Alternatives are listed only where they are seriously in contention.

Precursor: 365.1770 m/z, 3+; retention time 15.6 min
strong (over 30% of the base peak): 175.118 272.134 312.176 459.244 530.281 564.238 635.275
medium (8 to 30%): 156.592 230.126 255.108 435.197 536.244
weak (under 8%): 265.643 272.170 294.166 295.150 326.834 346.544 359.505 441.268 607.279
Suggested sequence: DRYEAFHR, 99%
Modifications: none; Molecular formula: C48H68N16O14; Error: -0.8 ppm; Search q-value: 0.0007
Fragment ions: y1 175.118; y2 312.176; y2++ 156.592; y3 459.244; y3++ 230.126; y4 530.281; y4++ 265.643; y7+++ 326.834; b2 272.134; b3 435.197; b4 564.238; b5 635.275; y2-H2O 294.166; y2-NH3 295.150; b2-NH3 255.108; a4 536.244; a5 607.279

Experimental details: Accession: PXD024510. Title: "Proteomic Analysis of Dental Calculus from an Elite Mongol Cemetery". Shotgun palaeoproteomics of ancient human dental calculus from Mongol-era elite individuals in permafrost burials was used to detect dietary proteins, especially milk proteins from yak, horse, cattle and sheep/goat. Calculus from 11 adult individuals was analysed, one run per individual, with no experimental groups. Sample conditions: organism: Homo sapiens; material: dental calculus (archaeological); extract: SP3 protein extraction, trypsin digest. For digestion, trypsin was used.